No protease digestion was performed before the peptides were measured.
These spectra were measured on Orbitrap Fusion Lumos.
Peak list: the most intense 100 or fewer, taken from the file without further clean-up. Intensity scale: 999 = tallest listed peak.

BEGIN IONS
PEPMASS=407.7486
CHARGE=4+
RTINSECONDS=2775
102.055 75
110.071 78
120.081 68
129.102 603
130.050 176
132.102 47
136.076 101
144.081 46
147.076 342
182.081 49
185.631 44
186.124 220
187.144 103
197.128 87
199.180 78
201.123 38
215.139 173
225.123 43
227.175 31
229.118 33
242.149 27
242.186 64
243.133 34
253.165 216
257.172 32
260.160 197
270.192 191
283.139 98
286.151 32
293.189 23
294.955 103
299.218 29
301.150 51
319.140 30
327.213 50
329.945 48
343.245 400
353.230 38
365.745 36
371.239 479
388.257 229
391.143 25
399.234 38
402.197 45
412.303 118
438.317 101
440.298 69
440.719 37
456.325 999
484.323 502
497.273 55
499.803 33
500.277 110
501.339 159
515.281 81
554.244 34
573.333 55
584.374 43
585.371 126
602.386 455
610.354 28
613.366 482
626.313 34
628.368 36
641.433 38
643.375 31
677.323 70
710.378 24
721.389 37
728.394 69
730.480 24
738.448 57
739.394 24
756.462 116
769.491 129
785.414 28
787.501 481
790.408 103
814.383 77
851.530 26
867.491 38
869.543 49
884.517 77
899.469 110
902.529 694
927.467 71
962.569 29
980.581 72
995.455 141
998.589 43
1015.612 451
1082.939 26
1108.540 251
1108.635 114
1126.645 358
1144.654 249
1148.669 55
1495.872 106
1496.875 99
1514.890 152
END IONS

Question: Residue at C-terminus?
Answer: Residue: glutamine (Q).

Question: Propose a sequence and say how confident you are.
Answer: IRTIELDGKTIKLQ [99%]

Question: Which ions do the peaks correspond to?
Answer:
  102.055 E immonium
  130.050 y_1-NH3
  147.076 y_1
  186.124 b_3 2+
  187.144 int. TI-CO
  197.128 int. TI-H2O
  201.123 int. LD-CO
  215.139 int. TI
  229.118 int. LD
  242.149 y_2-H2O
  242.186 int. IK
  243.133 y_2-NH3
  253.165 b_2-NH3
  260.160 y_2
  270.192 b_2
  301.150 int. DGK
  343.245 a_3
  353.230 b_3-H2O
  365.745 y_6 2+
  371.239 b_3
  388.257 y_3
  402.197 int. DGKT
  484.323 b_4
  501.339 y_4
  584.374 y_5-H2O
  585.371 a_5
  602.386 y_5
  613.366 b_5
  730.480 y_6
  769.491 y_7-H2O
  787.501 y_7
  884.517 y_8-H2O
  902.529 y_8
  998.589 y_9-NH3
  1015.612 y_9
  1126.645 y_10-H2O
  1144.654 y_10
  1514.890 y_13

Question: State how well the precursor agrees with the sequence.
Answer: Computed m/z 407.7490, giving -1.0 ppm error.

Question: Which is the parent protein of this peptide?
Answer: Ras-related protein Rab-1A (RAB1A, P62820), residues 50 to 63; it is shared, with other genes numbering 1.